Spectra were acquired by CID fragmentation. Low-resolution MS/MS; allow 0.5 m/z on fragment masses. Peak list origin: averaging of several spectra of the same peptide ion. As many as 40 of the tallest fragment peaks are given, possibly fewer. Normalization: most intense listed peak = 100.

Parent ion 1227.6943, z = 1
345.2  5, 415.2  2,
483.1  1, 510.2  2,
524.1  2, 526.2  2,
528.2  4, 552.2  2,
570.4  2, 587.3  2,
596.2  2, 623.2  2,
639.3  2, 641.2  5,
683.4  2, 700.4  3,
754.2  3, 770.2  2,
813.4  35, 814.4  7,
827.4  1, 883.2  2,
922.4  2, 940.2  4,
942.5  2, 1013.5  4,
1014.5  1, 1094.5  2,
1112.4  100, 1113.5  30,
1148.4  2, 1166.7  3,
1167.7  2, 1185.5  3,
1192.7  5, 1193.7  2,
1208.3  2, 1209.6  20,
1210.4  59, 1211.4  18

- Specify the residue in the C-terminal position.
  Arginine, symbol R.

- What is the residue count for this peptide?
  Residue count: 11.

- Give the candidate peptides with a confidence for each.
  DVAEILLEGLR, 0.99

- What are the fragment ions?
  528.2 b5 | 700.4 y6 | 813.4 y7 | 814.4 y7 13C | 942.5 y8 | 1013.5 y9 | 1014.5 y9 13C | 1112.4 y10 | 1113.5 y10 13C | 1209.6 prec-H2O | 1210.4 prec-NH3

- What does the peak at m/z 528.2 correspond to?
  That's b5 at m/z 528.2, in other words the first 5 residues (DVAEI), charge 1+.

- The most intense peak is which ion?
  The ion at m/z 1112.4 is y10, corresponding to the last 10 residues (VAEILLEGLR), charge 1+.

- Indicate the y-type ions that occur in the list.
  y6, y7, y8, y9 and y10.